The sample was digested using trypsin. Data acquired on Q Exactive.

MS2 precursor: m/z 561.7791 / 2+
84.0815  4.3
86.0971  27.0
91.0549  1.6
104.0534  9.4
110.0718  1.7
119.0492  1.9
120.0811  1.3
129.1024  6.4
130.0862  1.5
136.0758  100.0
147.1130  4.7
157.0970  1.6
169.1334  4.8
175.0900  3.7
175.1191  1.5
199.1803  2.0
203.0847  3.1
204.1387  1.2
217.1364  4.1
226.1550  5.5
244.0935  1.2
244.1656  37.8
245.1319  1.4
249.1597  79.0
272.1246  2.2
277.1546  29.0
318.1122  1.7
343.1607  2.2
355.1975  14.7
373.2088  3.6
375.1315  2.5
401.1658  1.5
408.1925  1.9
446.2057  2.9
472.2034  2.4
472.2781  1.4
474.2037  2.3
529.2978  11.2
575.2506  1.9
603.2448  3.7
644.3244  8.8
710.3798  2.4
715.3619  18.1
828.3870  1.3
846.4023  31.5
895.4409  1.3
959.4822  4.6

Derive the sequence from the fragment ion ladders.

The uncharged mass of the precursor at m/z 561.7791 (2+) is 1121.544 Da.

With water plus a proton (19.018) as the starting point, the y ladder from the C-terminus reads:
y1 147.1130: +128.0952 = K
y2 244.1656: +97.0526 = P
y3 373.2088: +129.0432 = E
y4 472.2781: +99.0693 = V
y5 529.2978: +57.0197 = G
y6 644.3244: +115.0266 = a gap consistent with D
y7 715.3619: +71.0375 = A
y8 846.4023: +131.0404 = M
y9 959.4822: +113.0799 = L/I
Beyond the last y ion, up to the whole peptide (MH+): 163.07 = Y

b series, reading in from the N-terminus, initial value a proton (1.007):
b2 277.1546: +276.1473 = a gap that fits L/I + Y (order open)
b3 408.1925: +131.0379 = M

The steps fix YLMA<115.0266>GVEPK, where a mass stands for residues that they leave open. Any L could be I.

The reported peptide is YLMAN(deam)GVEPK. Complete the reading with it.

115.0266 = N(deam) (calculated 115.027)
Whole peptide: calculated 1121.543 Da, measured 1121.544.

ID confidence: 0.99
Interpreted peaks: 84.0815 = imm(K-NH3); 86.0971 = imm(L/I); 104.0534 = imm(M); 129.1024 = y1-H2O; 130.0862 = y1-NH3; 136.0758 = imm(Y); 147.1130 = y1; 157.0970 = int. GV; 175.0900 = int. MA-CO; 203.0847 = int. MA; 217.1364 = int. LM-CO; 226.1550 = y2-H2O; 244.0935 = int. AN(deam)G; 244.1656 = y2; 245.1319 = int. LM; 249.1597 = a2; 272.1246 = int. N(deam)GV; 277.1546 = b2; 318.1122 = int. MAN(deam); 343.1607 = int. AN(deam)GV; 355.1975 = y3-H2O; 373.2088 = y3; 375.1315 = int. MAN(deam)G; 401.1658 = int. N(deam)GVE; 408.1925 = b3; 472.2781 = y4; 529.2978 = y5; 644.3244 = y6; 715.3619 = y7; 828.3870 = y8-H2O; 846.4023 = y8; 959.4822 = y9